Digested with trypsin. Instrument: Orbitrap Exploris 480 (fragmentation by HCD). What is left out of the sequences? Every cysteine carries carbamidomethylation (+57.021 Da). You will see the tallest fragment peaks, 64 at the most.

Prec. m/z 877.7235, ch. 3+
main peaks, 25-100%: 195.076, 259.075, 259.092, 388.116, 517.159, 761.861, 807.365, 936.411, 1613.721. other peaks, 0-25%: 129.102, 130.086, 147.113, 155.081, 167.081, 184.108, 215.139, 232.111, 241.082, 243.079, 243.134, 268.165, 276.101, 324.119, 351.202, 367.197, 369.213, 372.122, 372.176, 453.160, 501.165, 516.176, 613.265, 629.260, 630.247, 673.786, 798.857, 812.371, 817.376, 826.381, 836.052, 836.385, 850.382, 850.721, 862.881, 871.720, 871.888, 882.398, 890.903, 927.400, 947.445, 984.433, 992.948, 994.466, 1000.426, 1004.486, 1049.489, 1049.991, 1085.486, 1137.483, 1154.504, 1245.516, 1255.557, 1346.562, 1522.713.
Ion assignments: {"y1 +K": 147.113, "y3 +GY": 367.197, "y6 +CRE": 812.371, "y8 +CI": 1085.486, "y9 +C": 1245.516, "y10 +T": 1346.562, "y10^2": 673.786, "y13 +PGL": 1613.721, "y13^2": 807.365, "y14^2 +E": 871.888, "y15^2 +E": 936.411, "y16^2 +I": 992.948, "y17^2 +L": 1049.489, "b2 +QM(+15.99)": 276.101, "y1-18": 129.102, "y1-17": 130.086, "y13-17^2": 798.857, "y14-18^2": 862.881, "y15-18^2": 927.400, "y16-17^2": 984.433, "b2-17": 259.075, "b3-17": 388.116, "b4-18": 516.176, "b4-17": 517.159, "b5-18": 629.260, "b5-17": 630.247, "b8-18": 1000.426, "b10-18": 1154.504, "precursor-18^3": 871.720, "internal PG": 155.081, "internal LT": 215.139, "internal EE-18": 241.082, "internal EL": 243.134, "internal EE": 259.092, "internal PGL": 268.165, "internal PGLT": 369.213, "internal EEL": 372.176, "y17^2+i": 1049.991}
Shortlist: {"QM(+15.99)EELIEEPGLTCCICREGYK": 0.99}
PTMs: oxidation on M2
Chemical formula: C108H175N29O39S4
Theoretical neutral mass: 2630.1485 Da
Intensity explained: 65%
Backbone bonds with an ion: 12 of 20
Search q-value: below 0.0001
Stretches of unproven order: Q1-M2, P9-L11, C14-I15, C16-E18, G19-Y20